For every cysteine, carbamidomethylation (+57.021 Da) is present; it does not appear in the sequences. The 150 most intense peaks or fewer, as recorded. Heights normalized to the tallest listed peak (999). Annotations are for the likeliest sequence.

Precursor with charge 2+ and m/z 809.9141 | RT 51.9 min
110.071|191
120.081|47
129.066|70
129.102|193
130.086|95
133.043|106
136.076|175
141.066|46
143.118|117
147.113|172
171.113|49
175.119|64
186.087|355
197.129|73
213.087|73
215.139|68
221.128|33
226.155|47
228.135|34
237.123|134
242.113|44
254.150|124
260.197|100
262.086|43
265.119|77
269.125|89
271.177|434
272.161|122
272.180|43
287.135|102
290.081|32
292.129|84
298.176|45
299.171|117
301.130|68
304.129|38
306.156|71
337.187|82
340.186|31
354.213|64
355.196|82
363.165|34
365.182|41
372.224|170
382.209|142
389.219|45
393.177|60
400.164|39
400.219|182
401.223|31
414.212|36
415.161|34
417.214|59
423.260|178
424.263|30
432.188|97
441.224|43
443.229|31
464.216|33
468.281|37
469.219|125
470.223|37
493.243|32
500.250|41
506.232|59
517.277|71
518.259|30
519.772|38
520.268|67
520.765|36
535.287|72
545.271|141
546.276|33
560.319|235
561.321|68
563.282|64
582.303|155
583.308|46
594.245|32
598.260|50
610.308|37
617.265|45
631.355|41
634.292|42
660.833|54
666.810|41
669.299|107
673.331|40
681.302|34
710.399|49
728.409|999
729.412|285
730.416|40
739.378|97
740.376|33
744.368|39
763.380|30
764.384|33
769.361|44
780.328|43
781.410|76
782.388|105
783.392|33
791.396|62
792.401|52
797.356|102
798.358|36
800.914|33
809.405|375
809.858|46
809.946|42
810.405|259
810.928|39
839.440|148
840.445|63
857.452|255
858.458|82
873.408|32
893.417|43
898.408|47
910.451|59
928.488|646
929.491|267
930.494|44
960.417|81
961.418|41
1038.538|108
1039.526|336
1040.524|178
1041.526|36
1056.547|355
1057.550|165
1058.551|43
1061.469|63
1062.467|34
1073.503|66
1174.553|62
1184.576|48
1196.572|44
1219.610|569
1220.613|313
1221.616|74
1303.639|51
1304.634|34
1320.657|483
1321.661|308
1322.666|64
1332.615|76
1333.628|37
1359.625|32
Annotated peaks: y1 +K 147.113, y2 +L 260.197, y3 +Y 423.260, y4 +H 560.319, y5 +A 631.355, y6 +P 728.409, y7 +E 857.452, y8 +A 928.488, y9 +Q 1056.547, y10 +Y 1219.610, y10++ 610.308, y11 +T 1320.657, y11++ 660.833, y14++ +AGL 781.410, b2 +GA 129.066, b3 +G 186.087, b4 +L 299.171, b5 +T 400.219, b6 +Y 563.282, b12 1196.572, b13 +Y 1359.625, y1-H2O 129.102, y1-NH3 130.086, y7-H2O 839.440, y9-H2O 1038.538, y9-NH3 1039.526, y9-H2O++ 519.772, y9-NH3++ 520.268, y11-NH3 1303.639, b5-H2O 382.209, b6-H2O 545.271, b7-H2O 673.331, b8-H2O 744.368, b9-H2O 873.408, a4 271.177, a5 372.224, a6 535.287, precursor-H2O++ 800.914, GL-CO internal 143.118, GL internal 171.113, LT-H2O internal 197.129, LT internal 215.139, TY-CO internal 237.123, GLT-H2O internal 254.150, TY internal 265.119, GLT internal 272.161, YQ internal 292.129, HY internal 301.130, PAH internal 306.156, YQA internal 363.165, TYQ internal 393.177, HYL internal 414.212, TYQA internal 464.216, PAHY internal 469.219, PAHYL internal 582.303, H immonium 110.071, Y immonium 136.076, a4 isotope 272.180, b5 isotope 401.223, y3 isotope 424.263, PAHY internal isotope 470.223, y9-NH3++ isotope 520.765, b6-H2O isotope 546.276, y4 isotope 561.321, PAHYL internal isotope 583.308, y6 isotope 729.412, y6 2nd isotope 730.416, y7-H2O isotope 840.445, y7 isotope 858.458, y8 isotope 929.491, y8 2nd isotope 930.494, y9-NH3 isotope 1040.524, y9-NH3 2nd isotope 1041.526, y9 isotope 1057.550, y9 2nd isotope 1058.551, y10 isotope 1220.613, y10 2nd isotope 1221.616, y11-NH3 isotope 1304.634, y11 isotope 1321.661, y11 2nd isotope 1322.666
Interpretation: GAGLTYQAEPAHYLK
Conf.: more likely than not
Next best: GAGITYQAEPAHYLK (less likely)

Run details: Proteolysis was carried out with trypsin. How were the spectra acquired? On Orbitrap Exploris 480, using HCD.